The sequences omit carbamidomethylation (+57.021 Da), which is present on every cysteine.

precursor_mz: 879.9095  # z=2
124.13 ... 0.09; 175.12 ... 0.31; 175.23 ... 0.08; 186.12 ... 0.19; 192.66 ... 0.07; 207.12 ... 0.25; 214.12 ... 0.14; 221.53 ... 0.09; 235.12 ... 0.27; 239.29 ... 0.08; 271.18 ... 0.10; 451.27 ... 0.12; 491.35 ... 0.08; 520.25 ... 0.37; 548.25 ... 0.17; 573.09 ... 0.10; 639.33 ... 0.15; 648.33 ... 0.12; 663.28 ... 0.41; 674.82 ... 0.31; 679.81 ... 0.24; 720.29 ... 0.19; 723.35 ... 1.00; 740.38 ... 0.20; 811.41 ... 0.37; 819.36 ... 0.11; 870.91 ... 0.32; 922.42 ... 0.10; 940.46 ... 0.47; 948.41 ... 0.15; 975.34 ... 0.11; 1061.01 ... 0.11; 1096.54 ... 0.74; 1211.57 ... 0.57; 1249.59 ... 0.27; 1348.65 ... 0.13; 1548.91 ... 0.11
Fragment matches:
- y13 2+, 723.35
- y10, 1096.54
- y11, 1211.57
- y8, 940.46
- b6, 663.28
- y7, 811.41
- a5, 520.25
- parent-H2O 2+, 870.91
- y12 2+, 674.82
- y1, 175.12
- int. PH, 235.12
- int. PH-CO, 207.12
- y6, 740.38
- b7, 720.29
- b5, 548.25
- y5, 639.33
- b9, 948.41
- y12, 1348.65
- y3, 451.27
- b8, 819.36
- y2-NH3, 271.18
Candidate: [Gln->pyro-Glu]-QTTPHDGVEATGMYIR
Confidence in the match: confident
PTMs: cyclisation to pyroglutamate on the N-terminus; Elemental formula: C75H115N21O26S; Backbone bonds with an ion: 11 of 15; Species: Chlamydomonas reinhardtii; Neutral mass: 1757.804 Da

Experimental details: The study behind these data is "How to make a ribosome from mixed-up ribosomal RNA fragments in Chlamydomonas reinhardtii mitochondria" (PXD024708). The biological source of the sample is Chlamydomonas reinhardtii. The enzyme used for digestion was trypsin. Instrument for these spectra: Q Exactive.